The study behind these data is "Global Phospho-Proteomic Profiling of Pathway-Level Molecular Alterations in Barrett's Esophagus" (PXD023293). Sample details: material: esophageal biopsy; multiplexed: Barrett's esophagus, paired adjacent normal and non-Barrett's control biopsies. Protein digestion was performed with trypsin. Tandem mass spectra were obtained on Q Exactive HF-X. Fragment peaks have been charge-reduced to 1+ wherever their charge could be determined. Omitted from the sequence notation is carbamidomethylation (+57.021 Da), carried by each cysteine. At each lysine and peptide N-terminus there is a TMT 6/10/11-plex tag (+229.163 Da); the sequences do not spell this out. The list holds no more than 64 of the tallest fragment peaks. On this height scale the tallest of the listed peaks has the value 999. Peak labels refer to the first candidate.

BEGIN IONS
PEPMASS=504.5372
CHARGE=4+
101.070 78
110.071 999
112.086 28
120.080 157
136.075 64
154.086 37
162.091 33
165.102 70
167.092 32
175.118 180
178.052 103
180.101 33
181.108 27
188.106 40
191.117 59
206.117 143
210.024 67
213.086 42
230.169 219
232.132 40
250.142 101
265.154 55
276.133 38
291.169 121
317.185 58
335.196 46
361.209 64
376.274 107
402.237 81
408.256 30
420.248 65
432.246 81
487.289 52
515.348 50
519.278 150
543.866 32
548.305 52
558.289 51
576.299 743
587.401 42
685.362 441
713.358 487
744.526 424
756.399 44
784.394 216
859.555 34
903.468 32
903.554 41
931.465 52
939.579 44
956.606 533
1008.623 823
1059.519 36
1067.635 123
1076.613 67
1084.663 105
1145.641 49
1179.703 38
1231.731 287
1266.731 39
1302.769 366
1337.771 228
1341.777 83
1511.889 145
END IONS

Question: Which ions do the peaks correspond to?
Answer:
| m/z | ion |
|---|---|
| 175.118 | y1 +R |
| 744.526 | y4 +LVK |
| 859.555 | y5 +D |
| 956.606 | y6 +P |
| 1084.663 | y7 +Q |
| 1231.731 | y8 +F |
| 1302.769 | y9 +A |
| 361.209 | b1 +M |
| 432.246 | b2 +A |
| 519.278 | b3 +S |
| 576.299 | b4 +G |
| 713.358 | b5 +H |
| 784.394 | b6 +A |
| 931.465 | b7 +F |
| 1059.519 | b8 +Q |
| 515.348 | y2-NH3 |
| 939.579 | y6-NH3 |
| 1067.635 | y7-NH3 |
| 558.289 | b4-H2O |
| 548.305 | a4 |
| 685.362 | a5 |
| 756.399 | a6 |
| 903.468 | a7 |
| 213.086 | int(PD) |
| 276.133 | int(FQ) |
| 101.070 | immonium Q |
| 110.071 | immonium H |
| 112.086 | immonium R-NH3 |
| 120.080 | immonium F |
| 230.169 | whole tag |

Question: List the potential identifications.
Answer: MASGHAFQPDLVKR
Match confidence: 99%

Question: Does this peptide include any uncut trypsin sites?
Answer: 1, located after K13.